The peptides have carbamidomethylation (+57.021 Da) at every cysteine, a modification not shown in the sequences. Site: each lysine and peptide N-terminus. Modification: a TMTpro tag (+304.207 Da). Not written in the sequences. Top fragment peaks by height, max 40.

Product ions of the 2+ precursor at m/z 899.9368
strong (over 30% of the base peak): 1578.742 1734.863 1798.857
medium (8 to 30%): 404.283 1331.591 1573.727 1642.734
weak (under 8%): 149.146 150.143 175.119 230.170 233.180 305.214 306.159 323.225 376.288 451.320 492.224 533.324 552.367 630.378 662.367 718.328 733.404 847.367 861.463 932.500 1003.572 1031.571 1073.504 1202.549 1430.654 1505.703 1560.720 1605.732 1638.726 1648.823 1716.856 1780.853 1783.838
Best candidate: VEEAQAVM(ox)EGEMR (0.99)
Molecular formula: C67[13C]7H124N18[15N]2O27S2
Calculated monoisotopic mass: 1797.8562 Da
Precursor mass error: +1.6 ppm
Bonds covered: 10 of 12
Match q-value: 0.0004
Species: Python bivittatus
Measured neutral mass: 1797.859 Da
Labelled peaks:
175.119	y1
306.159	y2
492.224	y4
404.283	b1
533.324	b2
662.367	b3
733.404	b4
861.463	b5
932.500	b6
1031.571	b7
1073.504	y10-CH4SO
1202.549	y11-CH4SO
1331.591	y12-CH4SO
376.288	a1
1003.572	a7
1798.857	precursor
305.214	tag ion

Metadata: Origin (species): Python bivittatus. Recorded for this sample: material: heart ventricle tissue; mixed: pooled feeding timepoints (TMT multiplex). Digested with trypsin. The peptides were measured on Q Exactive HF-X. Fragment peaks have been charge-reduced to 1+ wherever their charge could be determined.